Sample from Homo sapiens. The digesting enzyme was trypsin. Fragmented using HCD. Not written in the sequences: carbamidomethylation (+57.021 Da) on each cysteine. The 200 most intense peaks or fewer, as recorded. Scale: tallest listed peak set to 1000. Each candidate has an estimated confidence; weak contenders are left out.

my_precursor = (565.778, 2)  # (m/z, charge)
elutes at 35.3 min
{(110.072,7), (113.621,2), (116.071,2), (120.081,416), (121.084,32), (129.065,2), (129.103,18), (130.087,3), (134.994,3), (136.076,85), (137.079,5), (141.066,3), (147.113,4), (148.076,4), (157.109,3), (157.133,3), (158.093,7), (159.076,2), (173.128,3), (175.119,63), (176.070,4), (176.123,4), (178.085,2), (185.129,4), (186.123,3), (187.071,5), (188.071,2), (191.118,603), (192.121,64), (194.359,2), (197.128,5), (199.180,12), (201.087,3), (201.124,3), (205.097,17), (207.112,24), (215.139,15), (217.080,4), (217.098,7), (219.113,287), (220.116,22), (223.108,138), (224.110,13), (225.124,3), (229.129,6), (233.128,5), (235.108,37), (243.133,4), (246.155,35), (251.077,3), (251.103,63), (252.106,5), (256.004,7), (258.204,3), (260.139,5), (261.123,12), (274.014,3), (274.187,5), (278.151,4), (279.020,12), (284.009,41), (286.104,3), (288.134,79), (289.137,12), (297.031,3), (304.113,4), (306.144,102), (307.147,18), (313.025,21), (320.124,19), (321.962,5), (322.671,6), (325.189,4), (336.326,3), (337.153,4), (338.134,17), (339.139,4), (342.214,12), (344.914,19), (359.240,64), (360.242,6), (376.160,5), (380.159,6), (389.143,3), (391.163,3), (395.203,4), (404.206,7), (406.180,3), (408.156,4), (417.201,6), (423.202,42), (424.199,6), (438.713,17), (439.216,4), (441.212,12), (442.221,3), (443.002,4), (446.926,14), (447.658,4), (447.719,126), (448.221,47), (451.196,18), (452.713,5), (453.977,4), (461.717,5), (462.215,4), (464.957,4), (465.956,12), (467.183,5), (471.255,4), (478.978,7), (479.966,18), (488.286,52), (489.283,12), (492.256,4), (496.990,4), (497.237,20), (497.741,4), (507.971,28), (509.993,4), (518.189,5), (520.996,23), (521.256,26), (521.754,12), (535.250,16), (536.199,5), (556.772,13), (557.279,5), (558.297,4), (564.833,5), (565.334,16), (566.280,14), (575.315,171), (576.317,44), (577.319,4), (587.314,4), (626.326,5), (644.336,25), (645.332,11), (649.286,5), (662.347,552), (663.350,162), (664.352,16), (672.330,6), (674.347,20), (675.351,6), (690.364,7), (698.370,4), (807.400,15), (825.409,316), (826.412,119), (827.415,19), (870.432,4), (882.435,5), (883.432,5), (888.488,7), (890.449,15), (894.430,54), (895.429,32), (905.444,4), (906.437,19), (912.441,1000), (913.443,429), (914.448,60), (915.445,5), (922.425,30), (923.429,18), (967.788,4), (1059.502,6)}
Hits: {"AFSYSSQ(deam)LAR": "99%"}
Cleavages seen: 9 of 9; Protein match: Zinc finger protein 35 (ZNF35, P13682); Location: 314-323; Organism: Homo sapiens; Measured neutral mass: 1129.541 Da; Order not shown by the fragments: none
Fragment assignments: 912.441 [y8] | 191.118 [a2] | 662.347 [y6] | 913.443 [y8 M+1] | 120.081 [imm. F] | 825.409 [y7] | 219.113 [b2] | 575.315 [y5] | 663.350 [y6 M+1] | 223.108 [internal SY-28] | 447.719 [y8-18^2+] | 826.412 [y7 M+1] | 306.144 [b3] | 136.076 [imm. Y] | 288.134 [b3-18] | 359.240 [y3] | 192.121 [a2 M+1] | 175.119 [y1] | 251.103 [internal SY] | 914.448 [y8 M+2] | 894.430 [y8-18] | 488.286 [y4] | 448.221 [y8-18^2+ M+1] | 576.317 [y5 M+1] | 235.108 [internal FS] | 246.155 [y2] | 121.084 [imm. F M+1] | 895.429 [y8-18 M+1] | 521.256 [y9-18^2+] | 644.336 [y6-18] | 207.112 [internal FS-28] | 220.116 [b2 M+1] | 320.124 [internal SYS-18] | 827.415 [y7 M+2] | 307.147 [b3 M+1] | 451.196 [b4-18] | 338.134 [internal SYS] | 664.352 [y6 M+2] | 215.139 [internal Q(deam)L-28] | 807.400 [y7-18] | 224.110 [internal SY-28 M+1] | 556.772 [parent-18^2+] | 521.754 [y9-18^2+ M+1] | 342.214 [y3-17] | 289.137 [b3-18 M+1] | 404.206 [y7-18^2+] | 217.098 [internal FS-18] | 158.093 [y1-17] | 1059.502 [y9] | 322.671 [y6-18^2+] | 229.129 [y2-17] | 360.242 [y3 M+1] | 417.201 [internal SSQ(deam)L] | 557.279 [parent-18^2+ M+1] | 915.445 [y8 M+3] | 252.106 [internal SY M+1] | 137.079 [imm. Y M+1] | 185.129 [internal LA] | 176.123 [y1 M+1] | 243.133 [internal Q(deam)L] | 577.319 [y5 M+2] | 278.151 [a3] | 339.139 [internal SYS M+1] | 217.080 [internal SQ(deam)] | 304.113 [internal SSQ(deam)] | 471.255 [y4-17] | 286.104 [internal SSQ(deam)-18] | 157.133 [internal LA-28] | 157.109 [y1-18]